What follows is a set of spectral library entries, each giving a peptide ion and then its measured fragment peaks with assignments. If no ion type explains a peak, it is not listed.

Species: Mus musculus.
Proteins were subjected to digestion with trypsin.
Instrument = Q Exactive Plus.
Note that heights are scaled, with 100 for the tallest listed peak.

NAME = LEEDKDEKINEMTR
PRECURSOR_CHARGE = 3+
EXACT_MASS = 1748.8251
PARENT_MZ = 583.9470
175.12: 44 "y1"
215.14: 70 "a2"
243.13: 38 "b2"
276.17: 9 "y2"
407.21: 23 "y3"
536.25: 25 "y4"
650.29: 100 "y5"
745.35: 10 "y12-H2O^2"
763.38: 57 "y6"
809.87: 10 "y13-H2O^2"
818.88: 8 "y13^2"
891.47: 20 "y7"
1020.51: 23 "y8"
1135.55: 19 "y9"
How sure: firm, 99%

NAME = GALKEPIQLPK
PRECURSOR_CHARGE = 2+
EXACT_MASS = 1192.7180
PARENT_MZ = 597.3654
84.04: 15 "immonium E-H2O"
84.08: 22 "immonium K-NH3"
86.10: 100 "immonium L/I"
101.07: 14 "a2"
102.06: 11 "immonium E"
129.07: 3 "b2"
129.10: 51 "y1-H2O"
130.09: 10 "y1-NH3"
147.11: 18 "y1"
226.15: 4 "y2-H2O"
242.15: 7 "b3"
244.17: 20 "y2"
339.20: 9 "int. PIQ"
499.28: 8 "b5"
695.44: 15 "y6"
824.49: 5 "y7"
950.56: 3 "b9"
How sure: firm, 99%

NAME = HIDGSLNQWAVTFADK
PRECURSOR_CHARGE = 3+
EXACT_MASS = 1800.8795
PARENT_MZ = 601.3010
129.10: 35 "y1-H2O"
130.09: 14 "y1-NH3"
147.11: 36 "y1"
159.09: 100 "immonium W"
223.16: 13 "a2"
251.15: 17 "b2"
262.14: 12 "y2"
315.17: 30 "y3-H2O"
333.18: 10 "y3"
480.24: 12 "y4"
492.22: 17 "b5-H2O"
510.23: 42 "b5"
581.29: 42 "y5"
605.30: 11 "b6-H2O"
623.31: 46 "b6"
680.36: 34 "y6"
737.36: 13 "b7"
751.39: 54 "y7"
865.42: 58 "b8"
937.47: 11 "y8"
How sure: firm, 99%

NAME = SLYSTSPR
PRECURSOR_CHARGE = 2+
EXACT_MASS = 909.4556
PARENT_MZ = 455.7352
70.07: 40 "immonium P"
74.06: 6 "immonium T"
86.10: 100 "immonium L/I"
112.09: 7 "immonium R-NH3"
136.08: 89 "immonium Y"
158.09: 6 "y1-NH3"
173.13: 98 "a2"
175.12: 30 "y1"
201.12: 30 "b2"
223.11: 6 "int. YS-CO"
251.10: 9 "int. YS"
255.14: 13 "y2-NH3"
272.17: 11 "y2"
547.28: 39 "y5"
710.34: 42 "y6"
How sure: firm, 99%